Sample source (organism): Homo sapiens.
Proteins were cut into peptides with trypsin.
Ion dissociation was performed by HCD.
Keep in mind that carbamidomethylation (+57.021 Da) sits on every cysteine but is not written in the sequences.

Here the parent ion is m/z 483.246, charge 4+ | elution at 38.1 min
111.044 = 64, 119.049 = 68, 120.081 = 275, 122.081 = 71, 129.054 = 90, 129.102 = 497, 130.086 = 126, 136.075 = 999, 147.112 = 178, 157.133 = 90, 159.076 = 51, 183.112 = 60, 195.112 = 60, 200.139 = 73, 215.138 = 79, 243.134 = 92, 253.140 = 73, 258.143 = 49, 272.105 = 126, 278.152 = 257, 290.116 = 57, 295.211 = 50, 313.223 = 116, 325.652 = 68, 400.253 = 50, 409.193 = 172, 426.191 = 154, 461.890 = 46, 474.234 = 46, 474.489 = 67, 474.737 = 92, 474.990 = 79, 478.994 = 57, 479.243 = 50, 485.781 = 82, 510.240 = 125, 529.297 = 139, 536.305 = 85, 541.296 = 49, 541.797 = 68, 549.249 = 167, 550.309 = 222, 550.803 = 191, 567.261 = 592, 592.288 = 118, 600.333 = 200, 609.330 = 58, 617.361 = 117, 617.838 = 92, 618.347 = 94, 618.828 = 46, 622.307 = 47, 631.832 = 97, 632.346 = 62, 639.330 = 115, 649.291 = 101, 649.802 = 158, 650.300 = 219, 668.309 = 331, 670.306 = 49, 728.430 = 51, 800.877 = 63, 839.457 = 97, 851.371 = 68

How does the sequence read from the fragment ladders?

Precursor m/z = 483.246, charge = 4+, neutral mass = 1928.955 Da.

In the y series, reading runs from the C-terminus and begins at water plus a proton (19.018):
y1 147.112: +128.094 = K
y2 278.152: +131.040 = M
y3 409.193: +131.041 = M
y4 510.240: +101.047 = T
y5 567.261: +57.021 = G
y6 668.309: +101.048 = T
Step from the last y ion to MH+: 1261.65 = residues left unassigned

Here is the b series, read from the N-terminus and starting from a proton (1.007):
b2 200.139: +199.132 = possibly A + K (order not shown)
b3 313.223: +113.084 = L/I
b4 400.253: +87.030 = S
b5 529.297: +129.044 = E
b6 600.333: +71.036 = A
b7 728.430: +128.097 = K

Given the precursor mass, the b ion at 728.430 and the y ion at 668.309 break bonds that are 534.23 apart: residues left unassigned

Putting the steps together: [199.132 Da]LSEAK[534.23 Da]TGTMMK. This is not a full sequence. L is written for L/I.

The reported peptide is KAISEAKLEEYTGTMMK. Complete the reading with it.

KA weighs 199.132, for the gap of 199.132.
LEEY weighs 534.233, for the gap of 534.23.
The whole peptide comes to 1928.959 Da, against 1928.955 measured.

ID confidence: 99%
Interpreted peaks: 129.102 y1-18, 130.086 y1-17, 136.075 imm(Y), 147.112 y1, 159.076 TG internal, 183.112 b2-17, 200.139 b2, 215.138 LE-28 internal, 243.134 LE internal, 272.105 GTM-18 internal, 278.152 y2, 290.116 GTM internal, 295.211 b3-18, 313.223 b3, 325.652 y6-18^2, 400.253 b4, 409.193 y3, 478.994 parent-17^4, 479.243 parent-17^4 iso1, 485.781 b9^2, 510.240 y4, 529.297 b5, 541.296 b10-18^2, 549.249 y5-18, 567.261 y5, 600.333 b6, 631.832 b11^2, 650.300 y6-18, 668.309 y6, 728.430 b7